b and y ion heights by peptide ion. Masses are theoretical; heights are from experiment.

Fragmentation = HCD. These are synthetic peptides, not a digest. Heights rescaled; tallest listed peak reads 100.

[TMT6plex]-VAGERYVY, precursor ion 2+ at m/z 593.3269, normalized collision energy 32
m_z:182.081 intensity:29.9 annotation:y1 | m_z:281.150 intensity:8.0 annotation:y2
m_z:329.239 intensity:40.2 annotation:b1 | m_z:371.724 intensity:88.5 annotation:b5++
m_z:400.276 intensity:24.1 annotation:b2 | m_z:453.256 intensity:41.4 annotation:b6++
m_z:457.297 intensity:10.3 annotation:b3 | m_z:502.790 intensity:79.3 annotation:b7++
m_z:586.340 intensity:42.5 annotation:b4 | m_z:600.314 intensity:41.4 annotation:y4
m_z:786.378 intensity:25.3 annotation:y6 | m_z:857.415 intensity:100.0 annotation:y7

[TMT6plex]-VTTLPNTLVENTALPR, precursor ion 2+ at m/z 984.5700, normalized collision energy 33
m_z:175.119 intensity:3.0 annotation:y1 | m_z:272.172 intensity:16.0 annotation:y2
m_z:329.239 intensity:52.0 annotation:b1 | m_z:385.256 intensity:4.0 annotation:y3
m_z:430.286 intensity:28.0 annotation:b2 | m_z:456.293 intensity:4.0 annotation:y4
m_z:531.334 intensity:69.0 annotation:b3 | m_z:557.341 intensity:4.0 annotation:y5
m_z:644.418 intensity:86.0 annotation:b4 | m_z:662.865 intensity:2.0 annotation:y12++
m_z:671.383 intensity:19.0 annotation:y6 | m_z:719.407 intensity:1.0 annotation:y13++
m_z:741.471 intensity:1.0 annotation:b5 | m_z:769.930 intensity:2.0 annotation:y14++
m_z:800.426 intensity:7.0 annotation:y7 | m_z:855.514 intensity:4.0 annotation:b6
m_z:899.495 intensity:7.0 annotation:y8 | m_z:956.561 intensity:6.0 annotation:b7
m_z:1012.579 intensity:5.0 annotation:y9 | m_z:1069.646 intensity:7.0 annotation:b8
m_z:1113.626 intensity:4.0 annotation:y10 | m_z:1168.714 intensity:7.0 annotation:b9
m_z:1227.669 intensity:4.0 annotation:y11 | m_z:1297.756 intensity:5.0 annotation:b10
m_z:1324.722 intensity:100.0 annotation:y12 | m_z:1411.799 intensity:1.0 annotation:b11
m_z:1437.806 intensity:12.0 annotation:y13 | m_z:1512.847 intensity:1.0 annotation:b12
m_z:1538.854 intensity:10.0 annotation:y14 | m_z:1583.884 intensity:2.0 annotation:b13
m_z:1639.901 intensity:20.0 annotation:y15 | m_z:1696.968 intensity:3.0 annotation:b14

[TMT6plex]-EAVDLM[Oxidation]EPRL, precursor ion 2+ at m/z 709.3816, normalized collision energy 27
m_z:359.213 intensity:16.0 annotation:b1 | m_z:385.256 intensity:100.0 annotation:y3
m_z:430.250 intensity:9.0 annotation:b2 | m_z:514.298 intensity:2.0 annotation:y4
m_z:529.318 intensity:7.0 annotation:b3 | m_z:643.834 intensity:15.0 annotation:b9++
m_z:644.345 intensity:87.0 annotation:b4 | m_z:661.334 intensity:4.0 annotation:y5
m_z:757.429 intensity:5.0 annotation:b5 | m_z:774.418 intensity:52.0 annotation:y6
m_z:889.445 intensity:3.0 annotation:y7 | m_z:904.465 intensity:3.0 annotation:b6
m_z:988.513 intensity:3.0 annotation:y8 | m_z:1033.507 intensity:40.0 annotation:b7
m_z:1059.550 intensity:8.0 annotation:y9

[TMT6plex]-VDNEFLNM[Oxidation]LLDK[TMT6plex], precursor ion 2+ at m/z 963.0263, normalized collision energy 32
m_z:329.239 intensity:21.0 annotation:b1 | m_z:376.276 intensity:100.0 annotation:y1
m_z:444.266 intensity:49.0 annotation:b2 | m_z:491.303 intensity:23.0 annotation:y2
m_z:558.308 intensity:9.0 annotation:b3 | m_z:604.387 intensity:16.0 annotation:y3
m_z:687.351 intensity:23.0 annotation:b4 | m_z:717.471 intensity:10.0 annotation:y4
m_z:834.419 intensity:19.0 annotation:b5 | m_z:864.506 intensity:3.0 annotation:y5
m_z:947.504 intensity:16.0 annotation:b6 | m_z:978.549 intensity:5.0 annotation:y6
m_z:1061.547 intensity:11.0 annotation:b7 | m_z:1091.633 intensity:3.0 annotation:y7
m_z:1208.582 intensity:2.0 annotation:b8 | m_z:1238.702 intensity:3.0 annotation:y8
m_z:1321.666 intensity:2.0 annotation:b9 | m_z:1434.750 intensity:2.0 annotation:b10
m_z:1481.787 intensity:3.0 annotation:y10 | m_z:1549.777 intensity:5.0 annotation:b11
m_z:1596.814 intensity:2.0 annotation:y11

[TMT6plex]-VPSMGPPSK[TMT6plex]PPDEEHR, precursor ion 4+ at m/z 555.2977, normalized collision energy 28
m_z:175.119 intensity:3.0 annotation:y1 | m_z:312.178 intensity:5.0 annotation:y2
m_z:329.239 intensity:12.0 annotation:b1 | m_z:391.675 intensity:1.0 annotation:y6++
m_z:440.201 intensity:13.0 annotation:y7++ | m_z:474.251 intensity:3.0 annotation:y10+++
m_z:506.602 intensity:63.0 annotation:y11+++ | m_z:513.323 intensity:27.0 annotation:b3
m_z:525.609 intensity:10.0 annotation:y12+++ | m_z:570.263 intensity:5.0 annotation:y4
m_z:618.830 intensity:3.0 annotation:y8++ | m_z:644.364 intensity:13.0 annotation:b4
m_z:662.346 intensity:7.0 annotation:y9++ | m_z:670.394 intensity:8.0 annotation:b9++
m_z:701.385 intensity:65.0 annotation:b5 | m_z:710.873 intensity:100.0 annotation:y10++
m_z:759.399 intensity:20.0 annotation:y11++ | m_z:782.343 intensity:4.0 annotation:y6
m_z:787.910 intensity:13.0 annotation:y12++ | m_z:879.396 intensity:16.0 annotation:y7

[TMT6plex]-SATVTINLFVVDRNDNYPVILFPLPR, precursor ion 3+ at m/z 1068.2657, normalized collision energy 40
m_z:175.119 intensity:69.6 annotation:y1 | m_z:272.172 intensity:47.8 annotation:y2
m_z:317.202 intensity:60.9 annotation:b1 | m_z:385.256 intensity:8.7 annotation:y3
m_z:388.239 intensity:39.1 annotation:b2 | m_z:482.309 intensity:56.5 annotation:y4
m_z:489.287 intensity:78.3 annotation:b3 | m_z:588.355 intensity:78.3 annotation:b4
m_z:629.377 intensity:34.8 annotation:y5 | m_z:689.403 intensity:95.7 annotation:b5
m_z:722.403 intensity:4.3 annotation:y12++ | m_z:742.461 intensity:30.4 annotation:y6
m_z:802.487 intensity:39.1 annotation:b6 | m_z:823.477 intensity:8.7 annotation:b13++
m_z:855.545 intensity:21.7 annotation:y7 | m_z:857.475 intensity:82.6 annotation:y14++
m_z:880.499 intensity:8.7 annotation:b14++ | m_z:914.989 intensity:8.7 annotation:y15++
m_z:916.530 intensity:91.3 annotation:b7 | m_z:938.012 intensity:52.2 annotation:b15++
m_z:954.614 intensity:8.7 annotation:y8 | m_z:995.034 intensity:52.2 annotation:b16++
m_z:1029.614 intensity:43.5 annotation:b8 | m_z:1051.666 intensity:100.0 annotation:y9
m_z:1076.565 intensity:65.2 annotation:b17++ | m_z:1125.092 intensity:21.7 annotation:b18++
m_z:1144.134 intensity:8.7 annotation:y19++ | m_z:1174.626 intensity:52.2 annotation:b19++
m_z:1176.683 intensity:26.1 annotation:b9 | m_z:1201.155 intensity:13.0 annotation:y20++
m_z:1214.730 intensity:30.4 annotation:y10 | m_z:1231.168 intensity:21.7 annotation:b20++
m_z:1257.697 intensity:13.0 annotation:y21++ | m_z:1275.751 intensity:13.0 annotation:b10
m_z:1308.221 intensity:17.4 annotation:y22++ | m_z:1328.772 intensity:100.0 annotation:y11
m_z:1357.755 intensity:8.7 annotation:y23++ | m_z:1443.799 intensity:34.8 annotation:y12
m_z:1514.839 intensity:21.7 annotation:b25++ | m_z:1557.842 intensity:21.7 annotation:y13